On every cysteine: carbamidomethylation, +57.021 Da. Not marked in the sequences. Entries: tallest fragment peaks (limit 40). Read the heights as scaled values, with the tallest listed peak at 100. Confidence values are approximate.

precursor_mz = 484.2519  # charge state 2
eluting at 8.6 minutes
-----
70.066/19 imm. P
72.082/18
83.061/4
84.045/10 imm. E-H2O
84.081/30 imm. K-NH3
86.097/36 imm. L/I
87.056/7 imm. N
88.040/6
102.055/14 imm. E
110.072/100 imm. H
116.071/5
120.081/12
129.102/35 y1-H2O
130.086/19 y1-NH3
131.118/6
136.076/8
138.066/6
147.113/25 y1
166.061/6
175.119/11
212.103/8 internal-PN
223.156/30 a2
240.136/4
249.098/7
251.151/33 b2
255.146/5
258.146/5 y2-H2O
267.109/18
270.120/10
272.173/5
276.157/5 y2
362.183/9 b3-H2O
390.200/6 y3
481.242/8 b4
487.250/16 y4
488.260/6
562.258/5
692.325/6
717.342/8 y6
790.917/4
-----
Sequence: HLETPNEK, 0.90
PTMs: none; Molecular formula: C41H66N12O15; Error: +12.6 ppm; Matched intensity: 73%; Bonds covered: 5 of 7; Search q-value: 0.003; Precursor neutral mass: 966.489 Da; Order not shown by the fragments: H1-L2, E3-T4

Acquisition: The proteins were cleaved with trypsin. Frag. method: HCD.